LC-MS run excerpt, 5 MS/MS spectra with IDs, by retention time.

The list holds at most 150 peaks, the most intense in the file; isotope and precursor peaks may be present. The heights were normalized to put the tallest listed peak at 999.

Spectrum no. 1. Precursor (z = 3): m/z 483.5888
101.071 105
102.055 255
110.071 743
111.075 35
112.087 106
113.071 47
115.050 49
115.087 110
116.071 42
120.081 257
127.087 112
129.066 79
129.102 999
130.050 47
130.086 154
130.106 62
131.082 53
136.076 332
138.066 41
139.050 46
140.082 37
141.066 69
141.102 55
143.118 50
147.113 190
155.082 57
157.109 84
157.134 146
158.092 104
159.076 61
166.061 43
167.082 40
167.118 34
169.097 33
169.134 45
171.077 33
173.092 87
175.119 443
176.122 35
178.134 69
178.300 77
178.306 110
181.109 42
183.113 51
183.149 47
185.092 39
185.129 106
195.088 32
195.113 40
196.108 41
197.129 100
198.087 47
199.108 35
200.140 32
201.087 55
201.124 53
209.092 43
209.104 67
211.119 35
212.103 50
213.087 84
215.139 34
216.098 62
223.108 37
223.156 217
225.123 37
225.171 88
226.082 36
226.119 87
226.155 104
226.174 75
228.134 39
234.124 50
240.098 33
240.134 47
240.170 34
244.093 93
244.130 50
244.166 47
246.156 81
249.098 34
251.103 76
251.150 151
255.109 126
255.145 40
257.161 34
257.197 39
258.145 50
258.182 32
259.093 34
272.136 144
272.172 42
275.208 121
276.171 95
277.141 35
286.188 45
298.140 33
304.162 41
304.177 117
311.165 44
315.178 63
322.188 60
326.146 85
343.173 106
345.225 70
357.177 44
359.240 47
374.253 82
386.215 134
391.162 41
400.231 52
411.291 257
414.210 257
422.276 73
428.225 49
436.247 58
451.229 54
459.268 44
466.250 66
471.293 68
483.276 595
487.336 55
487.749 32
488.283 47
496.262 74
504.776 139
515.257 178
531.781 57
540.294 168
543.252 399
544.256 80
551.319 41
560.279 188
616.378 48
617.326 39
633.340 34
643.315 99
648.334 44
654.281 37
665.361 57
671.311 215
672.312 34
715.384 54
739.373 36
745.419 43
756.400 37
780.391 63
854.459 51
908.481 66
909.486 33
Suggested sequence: DRAAEQLNEFKK
P(correct): 99%
Molecular formula: C62H101N19O21; Share of listed intensity explained: 33%; Measured neutral mass: 1447.745 Da; Order not fixed by the main ion series: D1-R2
Peak identities: 101.071 [immonium Q], 102.055 [immonium E], 112.087 [immonium R-NH3], 120.081 [immonium F], 129.102 [y1-H2O], 130.086 [y1-NH3], 130.106 [y1-H2O isotope], 147.113 [y1], 255.109 [b2-NH3], 257.197 [y2-H2O], 258.182 [y2-NH3], 272.136 [b2], 275.208 [y2], 315.178 [a3], 326.146 [b3-NH3], 343.173 [b3], 357.177 [int LNE], 386.215 [a4], 391.162 [int NEF], 414.210 [b4], 422.276 [y3], 428.225 [int RAAE], 515.257 [a5], 543.252 [b5], 544.256 [b5 isotope], 551.319 [y4], 643.315 [b11-NH3++], 648.334 [y5-NH3], 654.281 [b6-NH3], 665.361 [y5], 671.311 [b6], 672.312 [b6 isotope]

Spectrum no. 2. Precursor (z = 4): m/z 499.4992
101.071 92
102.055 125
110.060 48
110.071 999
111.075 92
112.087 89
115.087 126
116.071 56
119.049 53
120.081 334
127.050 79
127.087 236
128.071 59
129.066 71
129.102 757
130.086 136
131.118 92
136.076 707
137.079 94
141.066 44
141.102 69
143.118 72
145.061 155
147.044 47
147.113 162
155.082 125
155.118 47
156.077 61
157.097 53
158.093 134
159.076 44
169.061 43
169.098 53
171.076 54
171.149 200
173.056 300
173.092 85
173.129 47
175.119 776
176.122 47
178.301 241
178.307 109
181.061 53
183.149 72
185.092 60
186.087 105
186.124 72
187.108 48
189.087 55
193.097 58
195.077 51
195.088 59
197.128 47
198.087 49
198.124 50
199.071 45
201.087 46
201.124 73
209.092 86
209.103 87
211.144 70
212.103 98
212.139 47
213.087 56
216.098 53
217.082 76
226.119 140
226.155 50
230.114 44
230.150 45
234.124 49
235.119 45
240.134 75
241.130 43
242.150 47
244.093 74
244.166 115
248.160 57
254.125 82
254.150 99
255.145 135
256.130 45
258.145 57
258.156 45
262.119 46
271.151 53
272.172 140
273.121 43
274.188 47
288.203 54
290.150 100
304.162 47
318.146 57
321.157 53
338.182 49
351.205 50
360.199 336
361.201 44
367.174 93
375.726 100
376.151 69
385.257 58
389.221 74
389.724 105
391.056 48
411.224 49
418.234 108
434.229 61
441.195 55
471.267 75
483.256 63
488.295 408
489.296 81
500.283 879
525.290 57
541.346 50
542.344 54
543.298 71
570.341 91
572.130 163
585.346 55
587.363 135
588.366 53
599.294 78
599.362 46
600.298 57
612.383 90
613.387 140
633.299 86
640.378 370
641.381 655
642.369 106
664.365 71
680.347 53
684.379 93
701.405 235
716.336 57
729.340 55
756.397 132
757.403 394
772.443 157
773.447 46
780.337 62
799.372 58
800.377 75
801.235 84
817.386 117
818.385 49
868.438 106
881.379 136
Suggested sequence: DGATM(ox)TRPYDVANVKGQR
P(correct): 90%
Molecular formula: C82H135N27O29S; Share of listed intensity explained: 26%; Measured neutral mass: 1993.968 Da; Order not fixed by the main ion series: D1-G2, T4-V11, G16-Q17
Peak identities: 101.071 [immonium Q], 112.087 [immonium R-NH3], 136.076 [immonium Y], 137.079 [immonium Y isotope], 145.061 [a2], 158.093 [y1-NH3], 173.056 [b2], 175.119 [y1], 176.122 [y1 isotope], 212.103 [int GAT-H2O], 216.098 [a3], 230.114 [int GAT], 244.093 [b3], 258.156 [y7+++], 351.205 [y6++], 360.199 [y3], 361.201 [y3 isotope], 376.151 [int PYD], 471.267 [y4-NH3], 488.295 [y4], 489.296 [y4 isotope], 570.341 [y5-NH3], 587.363 [y5], 588.366 [y5 isotope], 684.379 [y6-NH3], 701.405 [y6], 772.443 [y7], 773.447 [y7 isotope]

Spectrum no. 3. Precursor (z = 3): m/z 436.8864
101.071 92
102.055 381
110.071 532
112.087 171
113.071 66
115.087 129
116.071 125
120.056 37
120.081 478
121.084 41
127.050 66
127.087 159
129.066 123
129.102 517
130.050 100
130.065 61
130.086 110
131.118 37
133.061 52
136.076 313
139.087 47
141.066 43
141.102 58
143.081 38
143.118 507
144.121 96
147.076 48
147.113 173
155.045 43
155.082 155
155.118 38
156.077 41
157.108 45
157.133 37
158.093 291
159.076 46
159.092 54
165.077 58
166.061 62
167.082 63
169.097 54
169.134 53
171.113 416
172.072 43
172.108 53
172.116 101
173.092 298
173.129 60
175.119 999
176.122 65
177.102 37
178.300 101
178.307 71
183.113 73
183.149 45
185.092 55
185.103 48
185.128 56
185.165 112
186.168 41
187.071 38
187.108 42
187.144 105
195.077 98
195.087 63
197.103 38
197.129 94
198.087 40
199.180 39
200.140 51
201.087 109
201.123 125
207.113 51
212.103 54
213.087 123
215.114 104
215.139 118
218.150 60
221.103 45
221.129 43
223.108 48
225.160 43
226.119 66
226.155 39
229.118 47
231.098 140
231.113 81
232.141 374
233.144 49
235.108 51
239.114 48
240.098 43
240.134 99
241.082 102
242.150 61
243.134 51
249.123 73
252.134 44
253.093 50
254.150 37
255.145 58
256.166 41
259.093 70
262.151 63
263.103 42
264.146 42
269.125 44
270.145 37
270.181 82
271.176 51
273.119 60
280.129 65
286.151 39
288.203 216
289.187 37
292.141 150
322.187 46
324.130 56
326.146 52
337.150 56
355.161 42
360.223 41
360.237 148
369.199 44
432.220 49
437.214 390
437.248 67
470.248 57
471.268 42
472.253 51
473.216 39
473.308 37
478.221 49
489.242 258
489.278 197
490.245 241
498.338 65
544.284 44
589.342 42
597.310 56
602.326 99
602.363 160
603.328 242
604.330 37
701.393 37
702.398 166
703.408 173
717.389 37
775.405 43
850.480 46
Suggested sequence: AEEEFTIEKGR
P(correct): 99%
Molecular formula: C56H89N15O21; Share of listed intensity explained: 27%; Measured neutral mass: 1307.637 Da; Order not fixed by the main ion series: A1-E2
Peak identities: 102.055 [immonium E], 112.087 [immonium R-NH3], 120.081 [immonium F], 121.084 [immonium F isotope], 157.108 [y1-H2O], 158.093 [y1-NH3], 172.108 [y3-NH3++], 173.092 [a2], 175.119 [y1], 176.122 [y1 isotope], 201.087 [b2], 215.114 [y2-NH3], 232.141 [y2], 233.144 [y2 isotope], 360.237 [y3], 471.268 [y4-H2O], 472.253 [y4-NH3], 489.278 [y4], 602.363 [y5], 703.408 [y6], 850.480 [y7]

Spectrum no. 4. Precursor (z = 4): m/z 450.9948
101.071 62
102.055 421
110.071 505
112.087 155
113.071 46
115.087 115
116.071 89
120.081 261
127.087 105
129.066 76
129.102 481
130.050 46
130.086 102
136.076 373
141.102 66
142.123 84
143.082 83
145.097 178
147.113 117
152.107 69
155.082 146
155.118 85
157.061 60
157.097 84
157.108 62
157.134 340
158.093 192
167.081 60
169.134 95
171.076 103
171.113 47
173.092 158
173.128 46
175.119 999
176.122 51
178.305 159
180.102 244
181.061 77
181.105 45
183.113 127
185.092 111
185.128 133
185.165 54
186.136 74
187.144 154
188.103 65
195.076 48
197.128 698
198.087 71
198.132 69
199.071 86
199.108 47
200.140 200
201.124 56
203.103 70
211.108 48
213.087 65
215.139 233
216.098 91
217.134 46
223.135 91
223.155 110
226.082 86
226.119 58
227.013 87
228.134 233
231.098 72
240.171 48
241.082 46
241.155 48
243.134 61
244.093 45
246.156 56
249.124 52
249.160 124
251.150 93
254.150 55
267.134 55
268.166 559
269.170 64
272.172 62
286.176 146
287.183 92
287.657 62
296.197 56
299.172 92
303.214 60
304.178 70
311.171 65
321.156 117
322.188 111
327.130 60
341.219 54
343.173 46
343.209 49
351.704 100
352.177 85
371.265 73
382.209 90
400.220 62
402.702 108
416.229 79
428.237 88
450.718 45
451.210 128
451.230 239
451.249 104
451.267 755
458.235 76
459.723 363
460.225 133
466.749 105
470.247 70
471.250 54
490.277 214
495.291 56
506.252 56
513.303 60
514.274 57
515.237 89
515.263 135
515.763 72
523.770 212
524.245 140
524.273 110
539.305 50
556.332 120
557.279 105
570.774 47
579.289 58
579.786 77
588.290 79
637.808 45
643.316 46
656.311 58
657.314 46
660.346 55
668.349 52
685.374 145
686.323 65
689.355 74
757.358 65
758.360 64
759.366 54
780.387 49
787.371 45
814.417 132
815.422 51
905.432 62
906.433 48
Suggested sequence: LTAINLENTEENRRK
P(correct): 99%
Molecular formula: C74H129N25O27; Share of listed intensity explained: 29%; Measured neutral mass: 1799.950 Da; Order not fixed by the main ion series: L1-T2, I4-N5, E11-R13
Peak identities: 102.055 [immonium E], 112.087 [immonium R-NH3], 129.102 [y1-H2O], 130.086 [y1-NH3], 147.113 [y1], 187.144 [a2], 197.128 [b2-H2O], 198.132 [b2-H2O isotope], 215.139 [b2], 268.166 [b3-H2O], 269.170 [b3-H2O isotope], 286.176 [b3], 299.172 [int AIN], 303.214 [y2], 341.219 [int INL], 351.704 [y5++], 400.220 [int TAIN], 416.229 [y6++], 458.235 [y7-NH3++], 466.749 [y7++], 495.291 [b5-H2O], 513.303 [b5], 515.263 [y8-NH3++], 515.763 [y8-NH3++ isotope], 523.770 [y8++], 524.273 [y8++ isotope], 556.332 [y4-NH3], 579.289 [y9-H2O++], 579.786 [y9-H2O++ isotope], 588.290 [y9++], 685.374 [y5-NH3], 814.417 [y6-NH3], 815.422 [y6-NH3 isotope]

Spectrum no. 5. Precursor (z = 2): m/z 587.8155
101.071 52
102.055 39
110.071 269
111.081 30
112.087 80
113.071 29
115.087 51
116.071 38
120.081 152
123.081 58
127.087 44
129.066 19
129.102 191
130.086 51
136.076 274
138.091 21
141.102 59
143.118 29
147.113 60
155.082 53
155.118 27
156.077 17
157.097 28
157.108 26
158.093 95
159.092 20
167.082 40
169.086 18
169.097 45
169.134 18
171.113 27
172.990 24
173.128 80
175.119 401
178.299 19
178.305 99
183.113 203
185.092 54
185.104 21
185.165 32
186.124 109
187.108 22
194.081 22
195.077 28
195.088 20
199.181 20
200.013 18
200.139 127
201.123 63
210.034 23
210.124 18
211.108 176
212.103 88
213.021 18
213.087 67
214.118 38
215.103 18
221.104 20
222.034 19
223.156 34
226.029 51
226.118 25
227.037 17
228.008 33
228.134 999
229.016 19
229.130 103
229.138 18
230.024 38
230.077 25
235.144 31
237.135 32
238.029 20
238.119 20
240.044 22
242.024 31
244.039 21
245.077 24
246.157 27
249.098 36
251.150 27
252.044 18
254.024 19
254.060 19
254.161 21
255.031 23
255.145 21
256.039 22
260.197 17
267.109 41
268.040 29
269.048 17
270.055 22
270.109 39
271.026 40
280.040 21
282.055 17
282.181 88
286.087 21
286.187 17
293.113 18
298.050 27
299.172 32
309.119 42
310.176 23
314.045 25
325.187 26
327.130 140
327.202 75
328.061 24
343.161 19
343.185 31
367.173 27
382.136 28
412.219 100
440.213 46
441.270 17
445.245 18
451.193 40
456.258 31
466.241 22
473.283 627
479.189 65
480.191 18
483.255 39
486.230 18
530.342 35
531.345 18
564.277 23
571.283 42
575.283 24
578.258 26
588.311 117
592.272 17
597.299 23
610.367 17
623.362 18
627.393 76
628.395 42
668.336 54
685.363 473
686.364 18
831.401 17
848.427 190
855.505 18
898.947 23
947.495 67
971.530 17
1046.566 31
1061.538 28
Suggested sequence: LNVYPDGGIAR
P(correct): 98%
Molecular formula: C52H83N15O16; Share of listed intensity explained: 52%; Measured neutral mass: 1173.616 Da; Order not fixed by the main ion series: P5-D6, G7-I9
Peak identities: 112.087 [immonium R-NH3], 136.076 [immonium Y], 143.118 [int GI-CO], 157.108 [y1-H2O], 158.093 [y1-NH3], 171.113 [int GI], 175.119 [y1], 185.092 [int PD-CO], 186.124 [int NV-CO], 200.139 [a2], 210.124 [b2-H2O], 211.108 [b2-NH3], 213.087 [int PD], 214.118 [int NV], 228.134 [b2], 229.130 [y2-NH3], 229.138 [b2 isotope], 230.077 [int DGG], 246.157 [y2], 270.109 [int PDG], 299.172 [int GGIA], 310.176 [b3-NH3], 327.130 [int PDGG], 327.202 [b3], 343.161 [int DGGI], 343.185 [y7++], 440.213 [int PDGGI], 456.258 [y5-NH3], 473.283 [y5], 571.283 [y6-NH3], 668.336 [y7-NH3], 685.363 [y7], 686.364 [y7 isotope], 831.401 [y8-NH3], 848.427 [y8], 947.495 [y9], 1061.538 [y10]

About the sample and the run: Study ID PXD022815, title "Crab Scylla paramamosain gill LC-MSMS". Sample organism: Scylla paramamosain. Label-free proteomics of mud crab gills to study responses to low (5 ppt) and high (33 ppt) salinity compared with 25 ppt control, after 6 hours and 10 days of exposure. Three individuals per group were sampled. The digestion used trypsin. Acquisition details: instrument Orbitrap Fusion Lumos, fragmentation HCD.